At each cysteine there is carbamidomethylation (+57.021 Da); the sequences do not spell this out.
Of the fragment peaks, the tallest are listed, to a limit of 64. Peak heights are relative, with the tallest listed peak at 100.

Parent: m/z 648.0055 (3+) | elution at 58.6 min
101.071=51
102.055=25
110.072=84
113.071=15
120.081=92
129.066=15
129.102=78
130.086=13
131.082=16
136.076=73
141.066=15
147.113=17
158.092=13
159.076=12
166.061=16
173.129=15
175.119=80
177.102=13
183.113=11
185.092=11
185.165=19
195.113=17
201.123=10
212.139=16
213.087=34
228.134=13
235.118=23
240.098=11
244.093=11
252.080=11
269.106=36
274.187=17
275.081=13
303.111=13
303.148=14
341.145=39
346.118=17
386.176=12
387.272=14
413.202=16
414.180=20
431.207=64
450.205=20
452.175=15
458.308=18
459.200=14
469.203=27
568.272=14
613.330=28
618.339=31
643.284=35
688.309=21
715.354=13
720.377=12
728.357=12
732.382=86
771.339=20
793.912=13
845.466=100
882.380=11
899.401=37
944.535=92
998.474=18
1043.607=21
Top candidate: (carb)-KMQPDQQVVINCAIVR
Certainty: very strong, 99%
Mods: carbamylation on the N-terminus
Molecular formula: C81H140N26O25S2
Monoisotopic mass: 1940.9924 Da
Bond coverage: 13 of 15
Protein match: Vasodilator-stimulated phosphoprotein (VASP, P50552)
Species: Homo sapiens
Residues whose order the peaks leave open: K1-M2, P4-D5
Fragment ions:
175.119,y1
274.187,y2
387.272,y3
458.308,y4
618.339,y5
732.382,y6
845.466,y7
944.535,y8
1043.607,y9
303.148,b2
431.207,b3
643.284,b5
771.339,b6
386.176,b6²⁺
899.401,b7
450.205,b7²⁺
998.474,b8
158.092,y1-NH3
715.354,y6-NH3
414.180,b3-NH3
882.380,b7-NH3
185.092,int(PD-CO)
213.087,int(PD)
228.134,int(QV)
244.093,int(DQ)
275.081,int(NC)
341.145,int(QPD)
346.118,int(NCA)
459.200,int(INCA)
469.203,int(QPDQ)
568.272,int(PDQQV)
101.071,immonium Q

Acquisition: Biological source: Homo sapiens. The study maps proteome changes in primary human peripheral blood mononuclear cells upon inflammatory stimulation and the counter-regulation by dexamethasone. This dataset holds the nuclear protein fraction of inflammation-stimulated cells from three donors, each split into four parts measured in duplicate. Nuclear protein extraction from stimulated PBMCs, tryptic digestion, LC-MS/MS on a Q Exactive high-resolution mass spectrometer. Experimental condition: material: peripheral blood mononuclear cells; treatment: inflammatory stimulation; extract: nuclear proteins; method: Q Exactive LC-MS/MS. The sample was digested using trypsin. The method of fragmentation was HCD.